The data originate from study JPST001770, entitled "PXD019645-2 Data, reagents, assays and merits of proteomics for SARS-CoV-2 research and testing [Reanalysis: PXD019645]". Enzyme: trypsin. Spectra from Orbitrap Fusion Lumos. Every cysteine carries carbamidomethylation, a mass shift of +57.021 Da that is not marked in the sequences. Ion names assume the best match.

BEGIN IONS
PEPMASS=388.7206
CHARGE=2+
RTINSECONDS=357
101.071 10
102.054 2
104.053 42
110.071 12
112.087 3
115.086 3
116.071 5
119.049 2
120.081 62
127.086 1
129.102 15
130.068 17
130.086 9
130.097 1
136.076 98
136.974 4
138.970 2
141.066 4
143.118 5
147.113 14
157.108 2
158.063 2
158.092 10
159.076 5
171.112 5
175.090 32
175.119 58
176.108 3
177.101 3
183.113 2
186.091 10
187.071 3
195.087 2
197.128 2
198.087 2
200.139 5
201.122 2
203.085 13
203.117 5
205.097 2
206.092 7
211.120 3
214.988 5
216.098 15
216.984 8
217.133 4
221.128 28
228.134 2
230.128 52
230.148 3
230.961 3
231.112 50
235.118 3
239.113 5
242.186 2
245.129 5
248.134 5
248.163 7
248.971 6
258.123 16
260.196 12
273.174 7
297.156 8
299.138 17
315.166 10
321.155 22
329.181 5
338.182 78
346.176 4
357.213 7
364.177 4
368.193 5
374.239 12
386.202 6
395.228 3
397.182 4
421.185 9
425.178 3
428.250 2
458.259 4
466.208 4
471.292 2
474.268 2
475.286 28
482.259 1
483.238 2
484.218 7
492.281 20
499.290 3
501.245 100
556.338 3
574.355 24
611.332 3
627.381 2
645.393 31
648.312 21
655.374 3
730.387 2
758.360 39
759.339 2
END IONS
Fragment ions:
y1	147.113
y2	260.196
y3	374.239
y4	475.286
y5	574.355
y6	645.393
b2	203.085
y1-H2O	129.102
y1-NH3	130.086
y2-H2O	242.186
y3-NH3	357.213
y4-NH3	458.259
y6-H2O	627.381
a2	175.090
imm. M	104.053
Peptide matches:
- MAVTNLK, 99%
Modifications: none | Error: +0.6 ppm | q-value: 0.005 | Neutral mass: 775.427 Da | Order taken from the database: none